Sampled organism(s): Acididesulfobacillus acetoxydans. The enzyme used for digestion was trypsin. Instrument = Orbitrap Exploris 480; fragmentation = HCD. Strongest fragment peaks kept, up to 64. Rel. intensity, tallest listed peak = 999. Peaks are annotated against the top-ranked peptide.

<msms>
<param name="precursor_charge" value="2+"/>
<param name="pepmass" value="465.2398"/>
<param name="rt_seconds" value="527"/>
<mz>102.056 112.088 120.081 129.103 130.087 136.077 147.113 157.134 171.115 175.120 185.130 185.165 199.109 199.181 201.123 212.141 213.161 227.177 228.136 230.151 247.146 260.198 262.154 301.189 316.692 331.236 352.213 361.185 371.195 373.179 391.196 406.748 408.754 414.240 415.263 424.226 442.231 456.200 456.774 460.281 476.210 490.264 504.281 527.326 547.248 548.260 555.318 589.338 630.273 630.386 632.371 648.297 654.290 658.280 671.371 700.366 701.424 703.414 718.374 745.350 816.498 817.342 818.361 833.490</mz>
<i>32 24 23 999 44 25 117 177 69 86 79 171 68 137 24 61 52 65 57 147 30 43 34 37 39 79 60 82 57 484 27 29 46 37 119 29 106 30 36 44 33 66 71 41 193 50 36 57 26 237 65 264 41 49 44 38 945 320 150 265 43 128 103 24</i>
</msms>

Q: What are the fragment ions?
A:
175.120	y1 +R
361.185	y3 +GE
476.210	y4 +D
547.248	y5 +A
648.297	y6 +T
745.350	y7 +P
373.179	y7^2+
185.130	b2 +AL
157.134	a2
102.056	E immonium
112.088	R-NH3 immonium

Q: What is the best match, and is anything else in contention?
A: ALPTADGER
Probability: 0.99
Likely interfering peptide: TKAGIEALK (2+), giving y1 147.113, b2 230.151, y2 260.198, b3 301.189, y3 331.236, y4 460.281, y6 630.386, b7 671.371, y7 701.424